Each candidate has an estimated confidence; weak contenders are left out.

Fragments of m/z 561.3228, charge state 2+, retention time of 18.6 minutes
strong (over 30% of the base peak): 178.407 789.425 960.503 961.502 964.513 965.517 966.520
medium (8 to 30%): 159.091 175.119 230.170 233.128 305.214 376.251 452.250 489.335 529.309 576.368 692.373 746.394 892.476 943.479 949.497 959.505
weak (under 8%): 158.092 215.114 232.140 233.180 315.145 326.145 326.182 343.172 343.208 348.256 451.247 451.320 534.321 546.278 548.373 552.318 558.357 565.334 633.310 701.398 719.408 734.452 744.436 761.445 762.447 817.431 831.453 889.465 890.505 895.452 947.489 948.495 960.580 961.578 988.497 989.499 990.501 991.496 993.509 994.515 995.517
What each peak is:
m/z 175.12: y1 +R
m/z 232.14: y2 +G
m/z 546.28: y4 +WQ
m/z 633.31: y5 +S
m/z 746.39: y6 +I
m/z 376.25: b1 +(+304.21)-A
m/z 489.34: b2 +I
m/z 576.37: b3 +S
m/z 762.45: b4 +W
m/z 890.51: b5 +Q
m/z 158.09: y1-NH3
m/z 215.11: y2-NH3
m/z 343.17: y3-NH3
m/z 558.36: b3-H2O
m/z 744.44: b4-H2O
m/z 348.26: a1
m/z 548.37: a3
m/z 734.45: a4
m/z 552.32: precursor-H2O++
m/z 159.09: W immonium
m/z 305.21: whole tag
Possible peptides:
#1 (+304.21)-AISWQGR - high, 99%
Modified residues: a TMTpro tag on the N-terminus
Calculated monoisotopic mass: 1120.6314 Da
Precursor error: -0.3 ppm
Bonds covered: 6 of 6
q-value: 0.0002
Neutral mass: 1120.631 Da
Order not shown by the fragments: none

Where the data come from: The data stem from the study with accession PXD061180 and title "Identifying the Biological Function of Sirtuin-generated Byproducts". Taxon: Homo sapiens. Recorded for this sample: strain: HCT116; material: cell lysate; extract: soluble fraction after 48-58 °C heat gradient; multiplexed treatments: water control, O-acetyl-ADP-ribose, ADP-ribose, nicotinamide, NAD, AMP (1 mM each). Peptides were produced with trypsin as the protease. Fragmentation by HCD; spectra measured on Orbitrap Fusion Lumos.